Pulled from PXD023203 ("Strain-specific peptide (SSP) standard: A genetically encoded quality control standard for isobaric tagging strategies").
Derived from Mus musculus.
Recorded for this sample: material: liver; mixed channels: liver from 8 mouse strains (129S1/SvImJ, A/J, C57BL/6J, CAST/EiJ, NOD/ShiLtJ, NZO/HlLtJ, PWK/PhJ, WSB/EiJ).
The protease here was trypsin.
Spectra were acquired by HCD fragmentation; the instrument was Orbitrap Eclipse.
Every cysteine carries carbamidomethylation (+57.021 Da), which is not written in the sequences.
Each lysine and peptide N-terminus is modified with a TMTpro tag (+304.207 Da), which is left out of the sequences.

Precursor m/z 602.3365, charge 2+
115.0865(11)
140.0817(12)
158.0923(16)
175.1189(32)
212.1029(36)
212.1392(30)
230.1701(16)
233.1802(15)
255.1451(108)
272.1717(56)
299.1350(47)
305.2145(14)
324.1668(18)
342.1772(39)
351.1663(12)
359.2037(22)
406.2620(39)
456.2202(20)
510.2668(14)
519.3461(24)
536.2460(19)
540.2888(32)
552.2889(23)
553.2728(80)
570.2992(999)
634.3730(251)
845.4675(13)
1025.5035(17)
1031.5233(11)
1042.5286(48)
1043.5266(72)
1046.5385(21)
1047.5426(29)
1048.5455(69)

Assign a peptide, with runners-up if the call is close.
{"TLDPNSPR": "99%"}

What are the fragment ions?
158.0923: y1-NH3
175.1189: y1
212.1029: int(PN)
255.1451: y2-NH3
272.1717: y2
299.1350: int(PNS)
305.2145: whole tag
342.1772: y3-NH3
359.2037: y3
406.2620: b1
456.2202: y4-NH3
519.3461: b2
552.2889: y5-H2O
553.2728: y5-NH3
570.2992: y5
634.3730: b3
845.4675: b5

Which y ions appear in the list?
y1, y2, y3 and y5.

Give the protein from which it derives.
Cytochrome P450 2A12 (Cyp2a12, P56593), residues 257 to 264; number of other genes with the same peptide: 3.